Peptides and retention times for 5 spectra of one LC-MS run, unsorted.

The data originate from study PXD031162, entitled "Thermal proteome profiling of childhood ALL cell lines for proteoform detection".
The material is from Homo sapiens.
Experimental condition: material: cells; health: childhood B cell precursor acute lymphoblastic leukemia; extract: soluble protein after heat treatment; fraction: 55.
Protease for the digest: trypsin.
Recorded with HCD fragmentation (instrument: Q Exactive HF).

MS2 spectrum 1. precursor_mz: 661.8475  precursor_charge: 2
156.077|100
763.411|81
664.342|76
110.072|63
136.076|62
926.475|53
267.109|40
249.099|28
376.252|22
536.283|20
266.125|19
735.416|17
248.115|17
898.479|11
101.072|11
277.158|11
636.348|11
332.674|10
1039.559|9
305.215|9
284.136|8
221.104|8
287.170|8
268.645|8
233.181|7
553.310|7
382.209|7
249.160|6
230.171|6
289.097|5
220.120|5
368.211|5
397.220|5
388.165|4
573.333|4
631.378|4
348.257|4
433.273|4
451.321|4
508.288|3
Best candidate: (tmtpro)-AC(cam)QVYIQH (confidence 0.99)
Ion assignments: 101.072 -> immonium Q, 110.072 -> immonium H, 136.076 -> immonium Y, 156.077 -> y1, 266.125 -> y2-18, 267.109 -> y2-17, 284.136 -> y2, 289.097 -> internal-C(cam)Q, 305.215 -> tag ion, 348.257 -> a1, 376.252 -> b1, 388.165 -> internal-C(cam)QV, 397.220 -> y3, 508.288 -> a2, 536.283 -> b2, 636.348 -> a3, 664.342 -> b3, 735.416 -> a4, 763.411 -> b4, 898.479 -> a5, 926.475 -> b5, 1039.559 -> b6
Retention time: 33.1 min

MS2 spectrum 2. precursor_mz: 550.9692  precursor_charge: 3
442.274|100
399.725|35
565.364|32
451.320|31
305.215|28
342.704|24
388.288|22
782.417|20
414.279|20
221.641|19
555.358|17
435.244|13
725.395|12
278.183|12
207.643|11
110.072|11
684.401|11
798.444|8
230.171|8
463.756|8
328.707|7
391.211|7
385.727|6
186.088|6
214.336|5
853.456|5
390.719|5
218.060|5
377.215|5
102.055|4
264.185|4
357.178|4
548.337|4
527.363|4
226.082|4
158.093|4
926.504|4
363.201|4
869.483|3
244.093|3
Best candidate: (tmtpro)-HLENAGC(cam)NK(tmtpro) (confidence 0.99)
Ion assignments: 102.055 -> immonium E, 110.072 -> immonium H, 158.093 -> internal-NA-28, 186.088 -> internal-NA, 218.060 -> internal-GC(cam), 221.641 -> b1^2, 226.082 -> internal-EN-18, 244.093 -> internal-EN, 278.183 -> b2^2, 305.215 -> tag ion, 342.704 -> b3^2, 357.178 -> internal-LEN, 363.201 -> y3^2, 390.719 -> b4-18^2, 391.211 -> b4-17^2, 399.725 -> b4^2, 414.279 -> a1, 435.244 -> b5^2, 442.274 -> b1, 451.320 -> y1, 463.756 -> b6^2, 527.363 -> a2, 548.337 -> y2-17, 555.358 -> b2, 565.364 -> y2, 684.401 -> b3, 725.395 -> y3, 782.417 -> y4, 798.444 -> b4, 853.456 -> y5, 869.483 -> b5, 926.504 -> b6
Retention time: 22.0 min

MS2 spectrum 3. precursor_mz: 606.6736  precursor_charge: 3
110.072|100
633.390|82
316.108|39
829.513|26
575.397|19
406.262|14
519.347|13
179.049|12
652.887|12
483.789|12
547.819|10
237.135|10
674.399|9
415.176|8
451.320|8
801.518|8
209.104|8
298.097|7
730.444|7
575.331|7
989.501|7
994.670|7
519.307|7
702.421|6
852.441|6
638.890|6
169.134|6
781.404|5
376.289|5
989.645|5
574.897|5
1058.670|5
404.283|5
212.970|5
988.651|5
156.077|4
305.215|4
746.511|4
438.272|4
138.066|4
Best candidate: (tmtpro)-TLNPVHAGPIVVHC(cam) (confidence 0.99)
Ion assignments: 110.072 -> immonium H, 179.049 -> y1, 209.104 -> internal-HA, 237.135 -> internal-VH, 298.097 -> y2-18, 305.215 -> tag ion, 316.108 -> y2, 406.262 -> b1, 415.176 -> y3, 483.789 -> b6^2, 519.307 -> b7^2, 519.347 -> b2, 547.819 -> b8^2, 633.390 -> b3, 652.887 -> b10^2, 702.421 -> b11^2, 730.444 -> b4, 781.404 -> y7, 801.518 -> a5, 829.513 -> b5, 852.441 -> y8, 989.501 -> y9
Retention time: 45.8 min

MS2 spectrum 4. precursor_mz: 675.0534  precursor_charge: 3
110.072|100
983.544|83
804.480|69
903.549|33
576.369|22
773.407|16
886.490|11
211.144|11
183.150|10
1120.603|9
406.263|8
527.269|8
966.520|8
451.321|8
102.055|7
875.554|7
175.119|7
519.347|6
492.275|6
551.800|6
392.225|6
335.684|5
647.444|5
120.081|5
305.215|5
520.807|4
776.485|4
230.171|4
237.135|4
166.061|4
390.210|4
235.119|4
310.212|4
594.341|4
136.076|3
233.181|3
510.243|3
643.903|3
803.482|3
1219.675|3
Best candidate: (tmtpro)-TLGVEVHPLVFHTNR (confidence 0.99)
Ion assignments: 102.055 -> immonium E, 110.072 -> immonium H, 120.081 -> immonium F, 175.119 -> y1, 183.150 -> internal-PL-28, 211.144 -> internal-PL, 235.119 -> internal-HP, 237.135 -> internal-VH, 305.215 -> tag ion, 310.212 -> internal-PLV, 390.210 -> y3, 406.263 -> b1, 492.275 -> y8^2, 510.243 -> y4-17, 519.347 -> b2, 520.807 -> b7^2, 527.269 -> y4, 551.800 -> y9-18^2, 576.369 -> b3, 594.341 -> internal-PLVFH, 773.407 -> y6, 776.485 -> a5, 804.480 -> b5, 875.554 -> a6, 886.490 -> y7, 903.549 -> b6, 966.520 -> y8-17, 983.544 -> y8, 1120.603 -> y9, 1219.675 -> y10
Retention time: 46.4 min

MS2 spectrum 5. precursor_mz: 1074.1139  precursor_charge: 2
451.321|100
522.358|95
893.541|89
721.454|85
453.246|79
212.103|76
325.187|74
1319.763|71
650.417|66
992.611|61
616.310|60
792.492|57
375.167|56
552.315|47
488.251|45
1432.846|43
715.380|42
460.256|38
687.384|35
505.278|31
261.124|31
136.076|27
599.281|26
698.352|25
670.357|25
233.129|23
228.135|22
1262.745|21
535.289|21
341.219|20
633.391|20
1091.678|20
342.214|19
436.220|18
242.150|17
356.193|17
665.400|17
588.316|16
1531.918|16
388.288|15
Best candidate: YPNLQVIGGNVVTAAQAK(tmtpro) (confidence 0.99)
Ion assignments: 136.076 -> immonium Y, 212.103 -> internal-PN, 228.135 -> internal-NL, 233.129 -> a2, 242.150 -> internal-LQ, 261.124 -> b2, 325.187 -> internal-PNL, 341.219 -> internal-LQV, 356.193 -> internal-NLQ, 375.167 -> b3, 451.321 -> y1, 453.246 -> internal-PNLQ, 460.256 -> a4, 488.251 -> b4, 522.358 -> y2, 552.315 -> internal-PNLQV, 588.316 -> a5, 599.281 -> b5-17, 616.310 -> b5, 633.391 -> y3-17, 650.417 -> y3, 665.400 -> internal-PNLQVI, 687.384 -> a6, 698.352 -> b6-17, 715.380 -> b6, 721.454 -> y4, 792.492 -> y5, 893.541 -> y6, 992.611 -> y7, 1091.678 -> y8, 1262.745 -> y10, 1319.763 -> y11, 1432.846 -> y12, 1531.918 -> y13
Retention time: 60.0 min